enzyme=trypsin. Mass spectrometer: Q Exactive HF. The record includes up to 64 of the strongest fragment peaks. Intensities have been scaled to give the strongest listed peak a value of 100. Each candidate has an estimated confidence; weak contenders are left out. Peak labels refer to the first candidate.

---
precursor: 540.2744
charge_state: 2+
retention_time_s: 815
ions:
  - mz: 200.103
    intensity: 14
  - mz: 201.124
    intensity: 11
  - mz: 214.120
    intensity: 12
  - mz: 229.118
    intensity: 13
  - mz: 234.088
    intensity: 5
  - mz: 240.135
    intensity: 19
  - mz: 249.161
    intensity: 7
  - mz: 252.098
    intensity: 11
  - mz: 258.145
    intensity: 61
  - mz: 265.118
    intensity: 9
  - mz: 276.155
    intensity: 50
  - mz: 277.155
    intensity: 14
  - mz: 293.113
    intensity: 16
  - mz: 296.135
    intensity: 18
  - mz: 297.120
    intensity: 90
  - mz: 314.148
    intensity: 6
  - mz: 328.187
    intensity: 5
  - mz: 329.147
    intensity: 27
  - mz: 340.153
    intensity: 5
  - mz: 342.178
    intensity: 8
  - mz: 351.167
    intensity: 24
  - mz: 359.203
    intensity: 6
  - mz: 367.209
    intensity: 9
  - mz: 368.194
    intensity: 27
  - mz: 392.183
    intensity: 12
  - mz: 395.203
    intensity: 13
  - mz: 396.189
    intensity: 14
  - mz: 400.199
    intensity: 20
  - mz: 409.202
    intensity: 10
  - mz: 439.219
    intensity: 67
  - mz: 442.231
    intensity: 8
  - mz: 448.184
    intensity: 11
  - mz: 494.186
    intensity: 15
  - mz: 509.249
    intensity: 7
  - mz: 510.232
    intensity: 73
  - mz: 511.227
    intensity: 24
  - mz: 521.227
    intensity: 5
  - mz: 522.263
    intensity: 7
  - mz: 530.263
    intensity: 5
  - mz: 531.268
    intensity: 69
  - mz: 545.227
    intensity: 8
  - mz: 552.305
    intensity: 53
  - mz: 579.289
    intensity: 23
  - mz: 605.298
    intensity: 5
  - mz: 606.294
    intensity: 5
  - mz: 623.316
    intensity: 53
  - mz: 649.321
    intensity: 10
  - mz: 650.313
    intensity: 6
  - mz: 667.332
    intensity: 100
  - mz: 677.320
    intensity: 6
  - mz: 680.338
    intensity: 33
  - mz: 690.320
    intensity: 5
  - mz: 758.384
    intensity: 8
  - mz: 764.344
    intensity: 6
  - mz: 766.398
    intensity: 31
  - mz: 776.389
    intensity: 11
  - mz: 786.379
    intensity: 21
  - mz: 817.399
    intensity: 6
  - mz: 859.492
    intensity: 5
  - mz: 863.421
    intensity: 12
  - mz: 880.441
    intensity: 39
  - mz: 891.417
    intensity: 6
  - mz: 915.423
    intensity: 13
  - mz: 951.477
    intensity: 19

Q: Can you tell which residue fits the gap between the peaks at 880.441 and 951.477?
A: Delta = 71.036; match: alanine (A) (residue mass 71.037).

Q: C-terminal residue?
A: K, that is, lysine.

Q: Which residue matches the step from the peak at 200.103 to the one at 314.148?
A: The difference is 114.045, which corresponds to asparagine (N), residue mass 114.043.

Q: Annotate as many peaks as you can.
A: b2 at 200.103; DL-CO internal at 201.124; NV internal at 214.120; DL internal at 229.118; LY-CO internal at 249.161; y2-H2O at 258.145; YE-CO internal at 265.118; y2 at 276.155; LY internal at 277.155; YE internal at 293.113; b3-H2O at 296.135; b3-NH3 at 297.120; b3 at 314.148; VDL internal at 328.187; NVD internal at 329.147; DLY internal at 392.183; b4-H2O at 395.203; b4-NH3 at 396.189; y3 at 439.219; NVDL internal at 442.231; b5-H2O at 510.232; DLYE internal at 521.227; precursor-H2O²⁺ at 531.268; y4 at 552.305; b6-H2O at 623.316; y5-H2O at 649.321; y5 at 667.332; y6 at 766.398; b7-H2O at 786.379; y7-NH3 at 863.421; y7 at 880.441; b8-H2O at 915.423; y8 at 951.477

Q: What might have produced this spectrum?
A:
- QANVDLYEK (99%)

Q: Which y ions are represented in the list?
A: y2, y3, y4, y5, y6, y7 and y8.

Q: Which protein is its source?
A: Arylphorin-like (LOC113516215, A0ABM3N0F0), residues 373 to 381.

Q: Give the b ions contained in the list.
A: b2 and b3.

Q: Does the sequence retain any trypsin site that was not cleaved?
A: The peptide contains none.